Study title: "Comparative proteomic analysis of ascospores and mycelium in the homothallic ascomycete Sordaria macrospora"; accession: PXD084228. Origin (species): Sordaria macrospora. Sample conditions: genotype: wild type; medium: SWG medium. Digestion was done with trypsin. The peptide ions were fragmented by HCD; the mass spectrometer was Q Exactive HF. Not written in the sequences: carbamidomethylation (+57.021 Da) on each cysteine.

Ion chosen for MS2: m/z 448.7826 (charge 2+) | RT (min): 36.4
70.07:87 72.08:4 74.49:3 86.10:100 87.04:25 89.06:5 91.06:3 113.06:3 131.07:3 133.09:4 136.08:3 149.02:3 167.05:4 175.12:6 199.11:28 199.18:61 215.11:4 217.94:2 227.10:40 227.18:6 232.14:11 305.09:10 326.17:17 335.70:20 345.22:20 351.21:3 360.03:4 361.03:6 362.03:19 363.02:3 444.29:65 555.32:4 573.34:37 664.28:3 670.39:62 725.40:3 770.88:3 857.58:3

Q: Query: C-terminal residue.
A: Arginine (R)

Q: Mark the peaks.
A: 175.12 y1+, 232.14 y2+, 345.22 y3+, 444.29 y4+, 573.34 y5+, 670.39 y6+, 335.70 y6++, 227.18 b2+, 215.11 y2-NH3+, 555.32 y5-H2O+, 199.18 a2+, 199.11 internal PE-CO, 227.10 internal PE, 326.17 internal PEV, 70.07 imm. P, 72.08 imm. V, 86.10 imm. L/I

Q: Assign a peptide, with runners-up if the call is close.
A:
- LIPEVIGR (prob. 99%)

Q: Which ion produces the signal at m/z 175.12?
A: The signal at m/z 175.12 is annotated y1+: the last residue (R), charge 1+.

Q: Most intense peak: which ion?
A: You are looking at imm. L/I at m/z 86.10, which corresponds to the immonium ion of leucine or isoleucine.

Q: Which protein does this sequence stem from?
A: Small ribosomal subunit protein eS1 (RPS1, A0A8S8ZXF1), residues 188 to 195.